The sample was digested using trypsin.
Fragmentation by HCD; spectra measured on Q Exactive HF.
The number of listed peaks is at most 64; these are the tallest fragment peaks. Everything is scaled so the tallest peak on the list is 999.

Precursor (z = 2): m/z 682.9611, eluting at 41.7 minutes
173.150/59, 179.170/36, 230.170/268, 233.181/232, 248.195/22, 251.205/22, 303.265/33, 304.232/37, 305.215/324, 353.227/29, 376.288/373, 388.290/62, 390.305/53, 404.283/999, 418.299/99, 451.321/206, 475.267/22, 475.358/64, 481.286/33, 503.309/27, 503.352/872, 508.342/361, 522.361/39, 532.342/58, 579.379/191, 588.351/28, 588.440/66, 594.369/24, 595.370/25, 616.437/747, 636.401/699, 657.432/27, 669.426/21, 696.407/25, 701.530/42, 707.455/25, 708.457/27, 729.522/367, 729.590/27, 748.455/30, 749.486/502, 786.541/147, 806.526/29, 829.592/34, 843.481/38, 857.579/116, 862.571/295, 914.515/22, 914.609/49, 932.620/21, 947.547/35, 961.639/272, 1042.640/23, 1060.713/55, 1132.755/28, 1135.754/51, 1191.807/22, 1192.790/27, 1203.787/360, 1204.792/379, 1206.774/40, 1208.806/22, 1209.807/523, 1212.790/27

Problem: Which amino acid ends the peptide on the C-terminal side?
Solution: Lysine, i.e. K.

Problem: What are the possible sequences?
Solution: (tmtpro)-VVIIGAGK(tmtpro) - firm, 99%

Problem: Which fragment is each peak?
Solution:
tag ion 305.215
a1 376.288
b1 404.283
y1 451.321
a2 475.358
b2 503.352
y2 508.342
y3 579.379
a3 588.440
b3 616.437
y4 636.401
a4 701.530
b4 729.522
y5 749.486
b5 786.541
b6 857.579
y6 862.571
b7 914.609
y7 961.639

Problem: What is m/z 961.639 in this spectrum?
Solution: Assignment for m/z 961.639: y7, i.e. the last 7 residues (VIIGAGK), charge 1+.